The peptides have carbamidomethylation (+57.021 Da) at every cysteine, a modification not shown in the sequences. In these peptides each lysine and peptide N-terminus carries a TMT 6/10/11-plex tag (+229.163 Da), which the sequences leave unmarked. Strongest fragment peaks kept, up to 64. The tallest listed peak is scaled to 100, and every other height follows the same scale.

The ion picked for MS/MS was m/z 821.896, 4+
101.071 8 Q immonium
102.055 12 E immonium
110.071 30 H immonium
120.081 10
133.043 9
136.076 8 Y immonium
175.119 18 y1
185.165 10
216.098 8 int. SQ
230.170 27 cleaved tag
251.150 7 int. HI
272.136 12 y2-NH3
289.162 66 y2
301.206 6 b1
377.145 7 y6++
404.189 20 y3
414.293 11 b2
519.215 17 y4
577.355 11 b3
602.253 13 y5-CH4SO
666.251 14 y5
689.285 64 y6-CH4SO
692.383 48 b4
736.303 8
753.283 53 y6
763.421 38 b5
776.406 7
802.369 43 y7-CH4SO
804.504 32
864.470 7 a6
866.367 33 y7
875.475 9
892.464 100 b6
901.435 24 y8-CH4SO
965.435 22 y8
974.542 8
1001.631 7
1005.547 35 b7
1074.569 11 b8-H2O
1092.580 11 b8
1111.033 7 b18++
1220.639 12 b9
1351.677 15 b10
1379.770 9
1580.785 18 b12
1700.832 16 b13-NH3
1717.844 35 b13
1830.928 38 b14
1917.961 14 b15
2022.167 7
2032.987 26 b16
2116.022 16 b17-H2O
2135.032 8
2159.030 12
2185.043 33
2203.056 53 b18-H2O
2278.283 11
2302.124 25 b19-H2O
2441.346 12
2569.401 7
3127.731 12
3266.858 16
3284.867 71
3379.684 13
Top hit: ALYDAELSQMQTHISDTSVVLSM[Oxidation]DN[Deamidated]NR 0.99
PTMs: oxidation on M23 and deamidation on N25
Molecular formula: C134[13C]4H223N36[15N]O51S2
Theoretical neutral mass: 3283.5540 Da
Explained intensity: 77%
Backbone bonds with an ion: 24 of 26
Order not fixed by the main ion series: Q11-T12, T17-S18

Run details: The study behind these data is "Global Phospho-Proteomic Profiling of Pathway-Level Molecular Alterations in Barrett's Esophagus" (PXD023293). The sample is from Homo sapiens. Conditions of this sample: material: esophageal biopsy; multiplexed: Barrett's esophagus, paired adjacent normal and non-Barrett's control biopsies. Proteolytic enzyme: trypsin. Source instrument: Q Exactive HF-X. Processing: isotope clusters collapsed and converted to charge 1; other peaks left as measured.